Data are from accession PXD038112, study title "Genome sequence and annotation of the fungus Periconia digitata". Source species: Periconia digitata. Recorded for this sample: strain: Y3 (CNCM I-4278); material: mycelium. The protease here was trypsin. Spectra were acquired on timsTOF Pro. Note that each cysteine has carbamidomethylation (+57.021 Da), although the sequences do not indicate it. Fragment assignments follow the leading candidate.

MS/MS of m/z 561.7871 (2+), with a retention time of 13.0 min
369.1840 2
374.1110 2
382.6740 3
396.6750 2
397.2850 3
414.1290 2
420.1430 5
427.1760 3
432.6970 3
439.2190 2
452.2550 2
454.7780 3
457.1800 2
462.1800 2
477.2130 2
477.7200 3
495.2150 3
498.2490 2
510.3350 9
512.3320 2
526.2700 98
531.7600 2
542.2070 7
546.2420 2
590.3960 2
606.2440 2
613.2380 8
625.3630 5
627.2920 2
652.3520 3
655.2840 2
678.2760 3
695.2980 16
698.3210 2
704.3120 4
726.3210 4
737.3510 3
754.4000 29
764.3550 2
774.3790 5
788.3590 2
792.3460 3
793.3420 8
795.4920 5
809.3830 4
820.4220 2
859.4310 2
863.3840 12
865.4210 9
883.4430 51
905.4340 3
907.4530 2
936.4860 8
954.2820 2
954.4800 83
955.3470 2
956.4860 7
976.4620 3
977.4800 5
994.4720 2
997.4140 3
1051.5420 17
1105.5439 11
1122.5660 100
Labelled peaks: 427.1760 internal PAEE, 495.2150 internal EDLH, 510.3350 y(4), 526.2700 y(9)^2+, 542.2070 internal PAEED, 613.2380 b(6), 625.3630 y(5), 655.2840 internal PAEEDL, 726.3210 b(7), 754.4000 y(6), 863.3840 b(8), 865.4210 y(7)-H2O, 883.4430 y(7), 936.4860 y(8)-H2O, 954.4800 y(8), 976.4620 b(9), 1051.5420 y(9), 1122.5660 p
Assignment: APAEEDLHLK (confident, 99%)
Chemical formula: C49H79N13O17
Bonds covered: 9 of 9
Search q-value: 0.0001
Organism: Periconia digitata
Observed mass: 1121.560 Da
Residues the ladder does not order: none